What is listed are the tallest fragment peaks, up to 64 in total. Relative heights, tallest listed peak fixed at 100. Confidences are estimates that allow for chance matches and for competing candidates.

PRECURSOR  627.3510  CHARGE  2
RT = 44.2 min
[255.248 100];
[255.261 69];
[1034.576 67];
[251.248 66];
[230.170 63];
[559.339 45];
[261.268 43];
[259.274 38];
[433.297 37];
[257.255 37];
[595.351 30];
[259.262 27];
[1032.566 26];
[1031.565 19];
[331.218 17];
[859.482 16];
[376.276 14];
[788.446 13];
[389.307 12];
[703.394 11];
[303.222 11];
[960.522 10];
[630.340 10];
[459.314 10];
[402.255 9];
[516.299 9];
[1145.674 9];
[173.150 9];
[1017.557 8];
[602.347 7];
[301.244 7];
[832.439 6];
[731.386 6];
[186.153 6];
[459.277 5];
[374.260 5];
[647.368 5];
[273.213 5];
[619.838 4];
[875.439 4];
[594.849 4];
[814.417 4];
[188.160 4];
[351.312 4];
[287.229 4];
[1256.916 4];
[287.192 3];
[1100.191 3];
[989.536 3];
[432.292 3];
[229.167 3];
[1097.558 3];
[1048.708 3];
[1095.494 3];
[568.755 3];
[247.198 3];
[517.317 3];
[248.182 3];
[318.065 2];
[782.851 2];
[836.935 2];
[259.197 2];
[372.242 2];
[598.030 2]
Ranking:
* [TMT6plex]-TAGGNTM[Oxidation]K[TMT6plex]	90%
Modifications: a TMT 6/10/11-plex tag on the N-terminus, oxidation on M7 and a TMT 6/10/11-plex tag on K8
Calculated monoisotopic mass: 1252.6851 Da
Precursor mass error: +1.9 ppm
Backbone bonds with an ion: 7 of 7
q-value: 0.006
Measured neutral mass: 1252.687 Da
Fragment annotation: intact tag = 230.17 | a1 = 303.22 | b1 = 331.22 | a2 = 374.26 | y1 = 376.28 | b2 = 402.26 | b3 = 459.28 | y2-CH4SO = 459.31 | b4 = 516.30 | precursor-CH4SO^2 = 595.35 | a5 = 602.35 | b5 = 630.34 | a6 = 703.39 | b6 = 731.39 | y6-CH4SO = 788.45 | y7-CH4SO = 859.48

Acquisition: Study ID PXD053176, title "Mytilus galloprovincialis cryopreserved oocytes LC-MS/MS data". Source species: Mytilus galloprovincialis. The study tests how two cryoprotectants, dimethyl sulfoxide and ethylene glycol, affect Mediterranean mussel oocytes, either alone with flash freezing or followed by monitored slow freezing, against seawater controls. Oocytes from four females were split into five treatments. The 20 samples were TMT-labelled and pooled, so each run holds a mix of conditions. Experimental condition: material: oocytes; multiplexed conditions: seawater control, DMSO 1.5 M, ethylene glycol 1.5 M, each cryoprotectant with flash freezing or monitored slow freezing; fraction: 5. The proteins were cleaved with trypsin. Instrument for these spectra: LTQ Orbitrap Elite.